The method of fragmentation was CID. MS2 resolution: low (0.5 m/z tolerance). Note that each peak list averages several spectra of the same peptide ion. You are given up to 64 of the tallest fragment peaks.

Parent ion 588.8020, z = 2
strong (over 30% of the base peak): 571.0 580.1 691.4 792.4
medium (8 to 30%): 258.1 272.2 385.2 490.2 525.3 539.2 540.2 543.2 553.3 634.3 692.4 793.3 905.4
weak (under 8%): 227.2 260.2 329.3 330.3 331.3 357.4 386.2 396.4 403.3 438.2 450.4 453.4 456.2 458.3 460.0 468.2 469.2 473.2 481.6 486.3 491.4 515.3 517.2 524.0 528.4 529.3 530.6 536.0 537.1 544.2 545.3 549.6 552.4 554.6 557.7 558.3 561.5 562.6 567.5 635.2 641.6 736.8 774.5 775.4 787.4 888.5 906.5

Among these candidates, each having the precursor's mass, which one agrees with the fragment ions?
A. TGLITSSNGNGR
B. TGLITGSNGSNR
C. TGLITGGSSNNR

(C)
b and y ions matched: 11 for A, 11 for B and 14 for C.

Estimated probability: 0.99
Assigned peaks:
792.4: y8
580.1: p-H2O²⁺
691.4: y7
793.3: y8 iso1
272.2: b3
905.4: y9
634.3: y6
490.2: y4
692.4: y7 iso1
385.2: b4 or y3-H2O
543.2: b6
525.3: b6-H2O
468.2: b5-H2O
486.3: b5
403.3: y3
906.5: y9 iso1
458.3: a5
491.4: y4 iso1
515.3: a6
888.5: b10
635.2: y6 iso1
544.2: b6 iso1
473.2: y4-NH3